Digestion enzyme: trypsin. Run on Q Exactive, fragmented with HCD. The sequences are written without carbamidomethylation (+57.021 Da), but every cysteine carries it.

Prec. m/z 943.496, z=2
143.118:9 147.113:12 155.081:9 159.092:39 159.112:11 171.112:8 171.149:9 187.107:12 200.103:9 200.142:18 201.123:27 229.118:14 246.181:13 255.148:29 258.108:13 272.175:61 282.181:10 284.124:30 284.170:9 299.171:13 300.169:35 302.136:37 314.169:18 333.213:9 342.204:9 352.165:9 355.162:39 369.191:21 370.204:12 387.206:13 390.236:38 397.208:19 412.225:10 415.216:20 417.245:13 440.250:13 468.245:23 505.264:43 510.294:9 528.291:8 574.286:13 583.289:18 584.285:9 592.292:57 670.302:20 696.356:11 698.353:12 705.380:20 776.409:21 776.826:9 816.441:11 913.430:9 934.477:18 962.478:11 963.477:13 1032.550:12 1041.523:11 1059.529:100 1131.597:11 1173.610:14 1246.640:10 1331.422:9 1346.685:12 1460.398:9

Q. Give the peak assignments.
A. y1 147.113, int. PG 155.081, W immonium 159.092, int. SV-CO 159.112, int. SV 187.107, int. LS 201.123, int. DI 229.118, y2 246.181, int. GEA 258.108, a2 272.175, int. PGE 284.124, b2 300.169, int. SVD 302.136, int. EAI 314.169, y3 333.213, int. DIL 342.204, int. PGEA 355.162, b3-H2O 369.191, b3 387.206, y4 390.236, int. LPGE 397.208, int. LSVD 415.216, int. PGEAI 468.245, y5 505.264, y6-H2O 574.286, b5-H2O 583.289, y6 592.292, y7 705.380, y8 776.409, y10 962.478, y10+i 963.477, y11-H2O 1041.523, y11 1059.529

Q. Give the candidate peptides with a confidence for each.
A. WLSVDILPGEAISN(deam)GSVK
Probability: 0.99